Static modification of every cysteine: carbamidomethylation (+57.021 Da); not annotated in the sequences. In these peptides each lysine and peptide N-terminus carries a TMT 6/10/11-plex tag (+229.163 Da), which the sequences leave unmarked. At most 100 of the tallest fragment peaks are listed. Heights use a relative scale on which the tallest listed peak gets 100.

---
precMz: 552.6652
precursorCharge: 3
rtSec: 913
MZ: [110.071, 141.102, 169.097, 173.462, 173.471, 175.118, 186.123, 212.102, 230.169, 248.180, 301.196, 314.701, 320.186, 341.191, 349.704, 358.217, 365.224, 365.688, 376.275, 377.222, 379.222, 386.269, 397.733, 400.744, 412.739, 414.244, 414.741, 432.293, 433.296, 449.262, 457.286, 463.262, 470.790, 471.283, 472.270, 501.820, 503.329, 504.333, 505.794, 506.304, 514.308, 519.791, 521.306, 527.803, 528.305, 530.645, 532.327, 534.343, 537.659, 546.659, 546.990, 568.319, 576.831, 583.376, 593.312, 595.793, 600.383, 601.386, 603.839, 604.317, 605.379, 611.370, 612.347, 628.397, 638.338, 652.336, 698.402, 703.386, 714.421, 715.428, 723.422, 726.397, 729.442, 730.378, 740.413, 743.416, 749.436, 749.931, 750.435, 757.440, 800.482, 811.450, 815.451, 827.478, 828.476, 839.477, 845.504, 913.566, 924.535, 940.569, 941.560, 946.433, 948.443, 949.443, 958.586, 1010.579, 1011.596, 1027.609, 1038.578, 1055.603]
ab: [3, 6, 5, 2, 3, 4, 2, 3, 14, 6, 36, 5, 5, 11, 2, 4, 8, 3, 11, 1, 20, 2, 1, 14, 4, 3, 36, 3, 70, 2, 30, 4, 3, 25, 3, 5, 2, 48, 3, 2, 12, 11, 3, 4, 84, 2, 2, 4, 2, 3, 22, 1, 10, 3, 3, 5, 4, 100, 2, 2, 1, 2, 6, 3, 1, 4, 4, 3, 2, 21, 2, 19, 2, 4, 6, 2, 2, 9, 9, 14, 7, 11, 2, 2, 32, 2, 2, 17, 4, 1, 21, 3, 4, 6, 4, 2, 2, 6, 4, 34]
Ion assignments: y(1) +K at 376.275; y(2) +G at 433.296; y(3) +A at 504.333; y(4) +P at 601.386; y(4)^2 at 301.196; y(5) +N at 715.428; y(5)^2 at 358.217; b(1) +R at 386.269; b(3) +IE at 628.397; b(3)^2 at 314.701; b(4) +E at 757.440; b(4)^2 at 379.222; b(5) +A at 828.476; b(5)^2 at 414.741; b(6) +I at 941.560; b(6)^2 at 471.283; b(7) +N at 1055.603; b(7)^2 at 528.305; b(8)^2 +P at 576.831; b(9)^2 +A at 612.347; y(4)-H2O at 583.376; y(5)-NH3 at 698.402; y(5)-NH3^2 at 349.704; y(8)-H2O at 1010.579; y(8)-H2O^2 at 505.794; b(3)-NH3 at 611.370; b(4)-NH3 at 740.413; b(5)-NH3 at 811.450; b(6)-NH3 at 924.535; b(7)-NH3 at 1038.578; b(7)-NH3^2 at 519.791; b(8)-NH3^2 at 568.319; b(9)-NH3^2 at 603.839; a(4) at 729.442; a(5) at 800.482; a(6) at 913.566; a(7) at 1027.609; p-H2O^3 at 546.659; p-NH3^3 at 546.990; int PA-CO at 141.102; int PA at 169.097; int NP at 212.102; tag ion at 230.169
Putative peptide: RIEEAINPAGK
Confidence: 99%
Not ruled out: none found
Modifications: only the fixed ones
Precursor mass error: -2.1 ppm
Matched intensity: 74%
Bond coverage: 9 of 10
Source protein: Acetyl-CoA carboxylase-like protein (CTHT_0021690, G0S3L5)
Protein positions: 2179-2189

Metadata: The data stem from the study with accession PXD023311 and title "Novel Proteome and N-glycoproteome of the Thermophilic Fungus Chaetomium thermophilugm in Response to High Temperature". Source organism: Thermochaetoides thermophila. Peptides were generated by digestion with trypsin. Run on Q Exactive Plus, fragmented with HCD.